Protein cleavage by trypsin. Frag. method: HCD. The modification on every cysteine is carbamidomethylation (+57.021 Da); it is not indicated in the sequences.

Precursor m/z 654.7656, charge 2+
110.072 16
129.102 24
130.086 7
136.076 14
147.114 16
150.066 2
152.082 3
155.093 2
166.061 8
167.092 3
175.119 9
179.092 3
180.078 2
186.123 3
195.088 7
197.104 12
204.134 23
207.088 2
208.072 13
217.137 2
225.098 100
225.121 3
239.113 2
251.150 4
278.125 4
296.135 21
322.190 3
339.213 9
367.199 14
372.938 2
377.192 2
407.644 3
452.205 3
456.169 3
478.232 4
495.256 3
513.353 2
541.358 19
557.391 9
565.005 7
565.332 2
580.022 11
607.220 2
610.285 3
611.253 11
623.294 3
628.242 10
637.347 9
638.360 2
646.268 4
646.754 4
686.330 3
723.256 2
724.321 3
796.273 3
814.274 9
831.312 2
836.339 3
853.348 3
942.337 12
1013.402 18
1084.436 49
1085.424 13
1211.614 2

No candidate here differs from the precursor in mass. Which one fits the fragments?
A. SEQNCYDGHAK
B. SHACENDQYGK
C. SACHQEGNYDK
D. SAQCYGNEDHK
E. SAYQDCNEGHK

Choice B, SHACENDQYGK.

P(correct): 0.90
Peak annotations: immonium H 110.072; y(1)-H2O 129.102; y(1)-NH3 130.086; immonium Y 136.076; y(1) 147.114; y(2)-H2O 186.123; a(2) 197.104; y(2) 204.134; b(2)-H2O 207.088; b(2) 225.098; b(3)-H2O 278.125; b(3) 296.135; y(3) 367.199; b(7) 2+ 407.644; b(4) 456.169; y(4)-NH3 478.232; y(4) 495.256; y(5) 610.285; y(10) 2+ 611.253; y(6) 724.321; b(7)-H2O 796.273; b(7) 814.274; y(7)-NH3 836.339; b(8) 942.337; y(8) 1013.402; y(9) 1084.436